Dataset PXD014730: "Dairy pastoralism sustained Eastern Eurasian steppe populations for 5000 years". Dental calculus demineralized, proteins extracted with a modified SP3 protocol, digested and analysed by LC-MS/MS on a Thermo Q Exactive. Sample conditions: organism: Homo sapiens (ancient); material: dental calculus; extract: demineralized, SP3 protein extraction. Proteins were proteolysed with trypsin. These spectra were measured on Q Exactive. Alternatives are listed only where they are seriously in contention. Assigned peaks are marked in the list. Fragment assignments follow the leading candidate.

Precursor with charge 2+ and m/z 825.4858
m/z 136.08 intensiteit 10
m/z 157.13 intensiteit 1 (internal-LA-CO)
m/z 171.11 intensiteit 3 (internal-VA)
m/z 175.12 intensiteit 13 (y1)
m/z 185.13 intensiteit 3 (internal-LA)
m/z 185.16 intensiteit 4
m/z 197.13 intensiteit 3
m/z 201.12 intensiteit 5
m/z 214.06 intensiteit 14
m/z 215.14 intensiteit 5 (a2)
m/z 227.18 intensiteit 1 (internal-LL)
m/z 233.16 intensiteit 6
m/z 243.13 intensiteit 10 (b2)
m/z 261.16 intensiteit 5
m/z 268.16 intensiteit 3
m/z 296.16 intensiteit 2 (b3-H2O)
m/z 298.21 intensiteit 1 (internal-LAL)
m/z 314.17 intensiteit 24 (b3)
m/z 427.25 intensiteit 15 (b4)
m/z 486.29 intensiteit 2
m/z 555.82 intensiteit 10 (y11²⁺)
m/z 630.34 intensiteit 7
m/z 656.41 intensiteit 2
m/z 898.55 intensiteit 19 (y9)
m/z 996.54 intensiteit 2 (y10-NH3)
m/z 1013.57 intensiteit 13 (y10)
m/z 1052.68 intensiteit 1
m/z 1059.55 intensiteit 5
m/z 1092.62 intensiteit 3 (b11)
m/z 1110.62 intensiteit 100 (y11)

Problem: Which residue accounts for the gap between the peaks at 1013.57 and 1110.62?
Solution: The peaks are 97.05 apart, matching proline (P) with residue mass 97.05.

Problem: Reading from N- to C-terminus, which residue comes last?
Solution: Arginine [R].

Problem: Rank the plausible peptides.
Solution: ELALLPDGALVVNVAR, probability 99%

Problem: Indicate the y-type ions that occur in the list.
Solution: y1, y9, y10 and y11.